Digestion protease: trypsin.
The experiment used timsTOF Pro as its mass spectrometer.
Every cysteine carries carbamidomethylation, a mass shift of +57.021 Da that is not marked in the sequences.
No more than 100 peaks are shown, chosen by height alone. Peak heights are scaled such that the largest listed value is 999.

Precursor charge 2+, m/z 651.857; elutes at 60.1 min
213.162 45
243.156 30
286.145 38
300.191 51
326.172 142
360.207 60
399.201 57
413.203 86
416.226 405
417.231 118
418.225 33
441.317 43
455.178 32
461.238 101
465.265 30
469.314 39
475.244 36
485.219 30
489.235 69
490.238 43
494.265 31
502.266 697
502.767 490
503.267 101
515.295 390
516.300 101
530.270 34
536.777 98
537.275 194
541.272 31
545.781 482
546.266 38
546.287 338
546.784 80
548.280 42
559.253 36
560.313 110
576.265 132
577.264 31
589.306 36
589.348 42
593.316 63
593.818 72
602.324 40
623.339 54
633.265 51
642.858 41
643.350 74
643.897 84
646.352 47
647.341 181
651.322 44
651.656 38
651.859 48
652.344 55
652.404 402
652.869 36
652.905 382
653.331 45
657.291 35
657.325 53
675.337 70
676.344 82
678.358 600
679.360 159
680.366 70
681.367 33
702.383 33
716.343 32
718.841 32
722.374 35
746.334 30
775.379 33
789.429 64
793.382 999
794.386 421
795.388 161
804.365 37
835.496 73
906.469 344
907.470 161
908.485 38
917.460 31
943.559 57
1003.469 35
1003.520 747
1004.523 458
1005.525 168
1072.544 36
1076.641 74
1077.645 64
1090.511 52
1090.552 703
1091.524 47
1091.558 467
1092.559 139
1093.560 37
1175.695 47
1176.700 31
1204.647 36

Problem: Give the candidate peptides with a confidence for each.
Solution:
  VLSPLDYVGPSR: 0.99

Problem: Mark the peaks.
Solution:
213.162: b2
300.191: b3
326.172: internal PLD
399.201: y4-NH3
413.203: internal SPLD
416.226: y4
417.231: y4 isotope
489.235: internal PLDY
490.238: internal PLDY isotope
502.266: y9(2+)
502.767: y9(2+) isotope
503.267: y9(2+) 2nd isotope
515.295: y5
516.300: y5 isotope
536.777: y10-H2O(2+)
545.781: y10(2+)
546.287: y10(2+) isotope
546.784: y10(2+) 2nd isotope
593.316: y11-H2O(2+)
593.818: y11-H2O(2+) isotope
602.324: y11(2+)
642.858: parent-H2O(2+)
643.350: parent-NH3(2+)
651.859: parent(2+)
678.358: y6
679.360: y6 isotope
680.366: y6 2nd isotope
681.367: y6 3rd isotope
775.379: y7-H2O
793.382: y7
794.386: y7 isotope
795.388: y7 2nd isotope
906.469: y8
907.470: y8 isotope
1003.520: y9
1004.523: y9 isotope
1005.525: y9 2nd isotope
1072.544: y10-H2O
1090.552: y10
1091.558: y10 isotope
1092.559: y10 2nd isotope
1093.560: y10 3rd isotope

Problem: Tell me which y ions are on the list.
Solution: y4, y5, y6, y7, y8, y9, y10 and y11.

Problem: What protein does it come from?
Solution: Uncharacterized protein (XAT740_LOCUS56654, A0A816F9Q2, Adineta ricciae), residues 250 to 261; the same sequence is also encoded elsewhere (other genes: 6).